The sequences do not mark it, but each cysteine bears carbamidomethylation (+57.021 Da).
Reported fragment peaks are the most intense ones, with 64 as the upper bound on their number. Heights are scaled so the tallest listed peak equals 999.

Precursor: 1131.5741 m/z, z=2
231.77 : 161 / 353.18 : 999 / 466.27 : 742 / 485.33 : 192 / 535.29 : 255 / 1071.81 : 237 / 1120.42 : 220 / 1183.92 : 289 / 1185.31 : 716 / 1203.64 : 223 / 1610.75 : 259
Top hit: (pyro)-QQLLSVEDYGDTMAAVQGLLK [60%]; else another sequence or form [40%]
Assigned peaks: y12 at 1203.64, y15 at 1610.75, b3 at 353.18, b4 at 466.27, b5-H2O at 535.29

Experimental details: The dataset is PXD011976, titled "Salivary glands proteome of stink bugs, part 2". The sample was prepared from Nezara viridula. Recorded for this sample: material: salivary glands; sex and stage: mature female; extract: soluble protein extract, trypsin digest. The protease here was trypsin. Mass spectrometer: Q Exactive Plus.